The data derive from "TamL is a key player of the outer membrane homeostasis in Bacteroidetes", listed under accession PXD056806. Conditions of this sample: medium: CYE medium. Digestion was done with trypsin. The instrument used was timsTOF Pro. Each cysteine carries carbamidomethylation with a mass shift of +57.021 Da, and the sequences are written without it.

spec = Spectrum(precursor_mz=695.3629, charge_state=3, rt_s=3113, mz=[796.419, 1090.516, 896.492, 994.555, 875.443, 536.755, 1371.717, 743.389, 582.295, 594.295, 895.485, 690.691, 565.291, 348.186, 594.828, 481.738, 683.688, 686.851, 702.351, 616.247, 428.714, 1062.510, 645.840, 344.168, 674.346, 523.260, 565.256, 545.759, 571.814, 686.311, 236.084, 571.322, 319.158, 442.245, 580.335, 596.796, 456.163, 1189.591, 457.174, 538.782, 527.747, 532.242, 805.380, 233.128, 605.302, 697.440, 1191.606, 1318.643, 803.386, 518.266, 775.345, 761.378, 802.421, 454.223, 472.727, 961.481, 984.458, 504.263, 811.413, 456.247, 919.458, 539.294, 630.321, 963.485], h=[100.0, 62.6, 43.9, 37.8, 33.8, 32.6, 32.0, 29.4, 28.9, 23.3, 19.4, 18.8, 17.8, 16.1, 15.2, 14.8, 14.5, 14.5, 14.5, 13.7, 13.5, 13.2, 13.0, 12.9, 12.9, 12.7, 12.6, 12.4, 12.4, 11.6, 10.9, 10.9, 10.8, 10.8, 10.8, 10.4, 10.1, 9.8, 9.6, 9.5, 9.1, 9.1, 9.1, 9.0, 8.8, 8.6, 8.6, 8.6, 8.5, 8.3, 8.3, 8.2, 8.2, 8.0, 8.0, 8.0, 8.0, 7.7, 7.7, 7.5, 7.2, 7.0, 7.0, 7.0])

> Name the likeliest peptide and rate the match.
GVERPYTASEVVTLQGSYK, 99%

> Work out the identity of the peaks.
y4 454.223 | y5 582.295 | y6++ 348.186 | y7 796.419 | y8 895.485 | y9 994.555 | b4 442.245 | b5 539.294 | b6 702.351 | b9 961.481 | b10 1090.516 | b10++ 545.759 | b11 1189.591 | y5-NH3 565.256 | b8-H2O++ 428.714 | b9-NH3++ 472.727 | b10-H2O++ 536.755 | b13-H2O 1371.717 | b13-NH3++ 686.851 | b14-NH3++ 743.389

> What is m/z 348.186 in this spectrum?
m/z 348.186 represents y6++, namely the last 6 residues (LQGSYK), charge 2+.

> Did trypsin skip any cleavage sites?
Missed sites: 0.